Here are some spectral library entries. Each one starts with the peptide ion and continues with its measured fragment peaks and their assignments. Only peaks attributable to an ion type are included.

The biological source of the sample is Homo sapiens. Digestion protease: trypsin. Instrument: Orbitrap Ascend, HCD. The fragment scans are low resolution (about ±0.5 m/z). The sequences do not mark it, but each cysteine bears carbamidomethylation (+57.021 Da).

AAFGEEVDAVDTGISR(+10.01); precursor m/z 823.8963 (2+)
```text
143.11,"20.3" (b(2))
272.15,"22.3" (y(2) or b(3)-H2O)
543.29,"47.8" (y(5))
658.41,"49.0" (y(6))
757.48,"44.3" (y(7))
828.52,"57.6" (y(8))
943.52,"100.0" (y(9))
1042.61,"75.8" (y(10))
1171.63,"67.2" (y(11))
1300.72,"22.5" (y(12))
1357.74,"40.1" (y(13))
```
Confidence: high, 99%

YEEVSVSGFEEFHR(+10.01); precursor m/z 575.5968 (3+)
```text
185.09,"32.0" (y(1))
265.09,"46.3" (a(2))
293.02,"29.8" (b(2))
322.17,"13.4" (y(2))
422.11,"16.7" (b(3))
469.23,"16.8" (y(3))
478.24,"16.7" (y(12)³⁺)
509.73,"20.9" (y(8)²⁺)
598.35,"31.5" (y(4))
602.75,"14.7" (y(10)²⁺)
727.40,"28.1" (y(5))
776.43,"24.3" (b(7)-H2O)
931.50,"55.9" (y(7))
932.49,"14.1" (y(7) isotope)
1018.51,"100.0" (y(8))
1117.58,"21.3" (y(9))
1204.60,"29.7" (y(10))
```
Confidence: high, 99%